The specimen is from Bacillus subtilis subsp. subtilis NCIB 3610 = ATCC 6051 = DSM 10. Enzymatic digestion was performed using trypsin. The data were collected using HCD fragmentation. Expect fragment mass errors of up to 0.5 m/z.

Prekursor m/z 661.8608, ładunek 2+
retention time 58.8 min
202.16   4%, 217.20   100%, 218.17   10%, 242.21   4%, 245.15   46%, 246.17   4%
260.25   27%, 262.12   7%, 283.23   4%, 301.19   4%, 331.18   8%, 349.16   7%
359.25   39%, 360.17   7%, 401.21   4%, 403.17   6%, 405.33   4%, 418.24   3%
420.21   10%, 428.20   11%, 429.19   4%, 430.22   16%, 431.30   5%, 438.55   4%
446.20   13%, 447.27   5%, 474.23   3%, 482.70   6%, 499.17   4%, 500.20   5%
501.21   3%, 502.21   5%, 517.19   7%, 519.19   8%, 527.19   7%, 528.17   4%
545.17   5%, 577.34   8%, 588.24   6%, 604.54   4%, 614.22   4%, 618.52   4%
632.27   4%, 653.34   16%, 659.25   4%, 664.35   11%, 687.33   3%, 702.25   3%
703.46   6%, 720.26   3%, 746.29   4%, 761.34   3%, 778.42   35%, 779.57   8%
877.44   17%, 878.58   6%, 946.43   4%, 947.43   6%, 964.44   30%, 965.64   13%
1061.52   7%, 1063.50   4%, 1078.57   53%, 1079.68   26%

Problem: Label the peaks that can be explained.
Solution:
y2: 260.25
y3: 359.25
y4: 430.22
y5: 577.34
y6: 664.35
y7: 778.42
y8: 877.44
y10: 1078.57
b2: 245.15
b4: 446.20
b5: 545.17
b6: 659.25
b7: 746.29
b10: 1063.50
y2-18: 242.21
y7-17: 761.34
y10-17: 1061.52
b4-18: 428.20
b5-18: 527.19
a2: 217.20
a3: 331.18
a4: 418.24
a5: 517.19
b9 or y9: 964.44
y3+i: 360.17
y4+i: 431.30
b4+i: 447.27
y7+i: 779.57
y8+i: 878.58
y10+i: 1079.68

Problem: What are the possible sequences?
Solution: PFNSVNSFAVLK [0.99]

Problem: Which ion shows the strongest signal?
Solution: The peak at m/z 217.20 is assigned to a2, which represents the first 2 residues (PF), charge 1+, minus CO.